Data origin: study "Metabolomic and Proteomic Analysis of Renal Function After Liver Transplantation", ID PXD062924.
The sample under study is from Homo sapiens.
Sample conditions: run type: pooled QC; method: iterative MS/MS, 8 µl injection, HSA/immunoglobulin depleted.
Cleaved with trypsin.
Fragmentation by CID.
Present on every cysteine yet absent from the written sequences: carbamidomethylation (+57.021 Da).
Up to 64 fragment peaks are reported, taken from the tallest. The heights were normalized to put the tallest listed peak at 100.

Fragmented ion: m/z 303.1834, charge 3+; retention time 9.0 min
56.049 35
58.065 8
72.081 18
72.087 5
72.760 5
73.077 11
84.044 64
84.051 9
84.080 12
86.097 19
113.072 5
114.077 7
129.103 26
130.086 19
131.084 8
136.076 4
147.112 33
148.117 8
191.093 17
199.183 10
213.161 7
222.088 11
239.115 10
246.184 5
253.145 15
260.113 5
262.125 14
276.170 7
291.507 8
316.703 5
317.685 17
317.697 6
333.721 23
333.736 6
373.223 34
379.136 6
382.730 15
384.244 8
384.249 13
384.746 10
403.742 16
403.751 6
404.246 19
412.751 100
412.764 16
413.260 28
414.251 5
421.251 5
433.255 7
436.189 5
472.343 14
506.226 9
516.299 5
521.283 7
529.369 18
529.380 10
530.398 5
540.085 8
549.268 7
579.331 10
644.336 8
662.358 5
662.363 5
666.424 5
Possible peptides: {"T[Dehydrated]GTHGLLVK": "moderate, 75%", "TGT[Dehydrated]HGLLVK": "very low, 10%"}
Organism: Homo sapiens
Neutral mass: 906.528 Da
Labelled peaks (first sequence): y1+ (147.112), y2+ (246.184), y4+ (472.343), y5+ (529.369), y6+ (666.424), y6++ (333.721), y7++ (384.244), y8++ (412.751), b5+ (436.189), b6+ (549.268), b7+ (662.363), y1-H2O+ (129.103), y1-NH3+ (130.086), y8-H2O++ (403.751), y8-NH3++ (404.246), a1+ (56.049), a2+ (113.072), a6+ (521.283), int(HGLL) (421.251), Imm-V (72.081), Imm-K-NH3 (84.080), Imm-L/I (86.097)